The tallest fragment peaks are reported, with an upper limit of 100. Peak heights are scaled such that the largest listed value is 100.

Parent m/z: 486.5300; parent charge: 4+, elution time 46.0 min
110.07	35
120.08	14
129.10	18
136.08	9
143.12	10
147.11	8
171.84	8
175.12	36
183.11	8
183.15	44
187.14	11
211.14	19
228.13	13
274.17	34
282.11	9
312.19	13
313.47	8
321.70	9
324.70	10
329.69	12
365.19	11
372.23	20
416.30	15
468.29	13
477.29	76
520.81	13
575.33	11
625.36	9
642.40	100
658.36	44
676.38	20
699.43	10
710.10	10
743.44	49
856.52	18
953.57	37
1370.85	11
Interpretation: GLHGPLTLNSPLTPEKIR (prob. 0.90)
Mods: none
Formula: C87H147N25O25
Theoretical neutral mass: 1942.1000 Da
Protein match: Aldehyde oxidase (AOX1, Q06278)
Protein positions: 1295-1312
Observed mass: 1942.091 Da
Order not fixed by the main ion series: G1-G4, P5-L6, L8-N9, P14-E15, K16-I17
Peak assignments:
* 175.12 = y1+
* 416.30 = y3+
* 642.40 = y5+
* 321.70 = y5++
* 743.44 = y6+
* 372.23 = y6++
* 856.52 = y7+
* 953.57 = y8+
* 477.29 = y8++
* 520.81 = y9++
* 365.19 = b4+
* 575.33 = b6+
* 676.38 = b7+
* 625.36 = y5-NH3+
* 468.29 = y8-H2O++
* 658.36 = b7-H2O+
* 329.69 = b7-H2O++
* 143.12 = a2+
* 183.15 = int PL-CO
* 211.14 = int PL
* 228.13 = int LN
* 312.19 = int PLT
* 110.07 = Imm-H

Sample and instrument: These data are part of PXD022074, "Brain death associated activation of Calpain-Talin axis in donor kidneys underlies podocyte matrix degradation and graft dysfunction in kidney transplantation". The sample derives from Homo sapiens. Experimental condition: run type: fraction series; material: kidney cortex biopsy, pooled; fraction: gel slice 06. enzyme=trypsin. Measured on Q Exactive HF.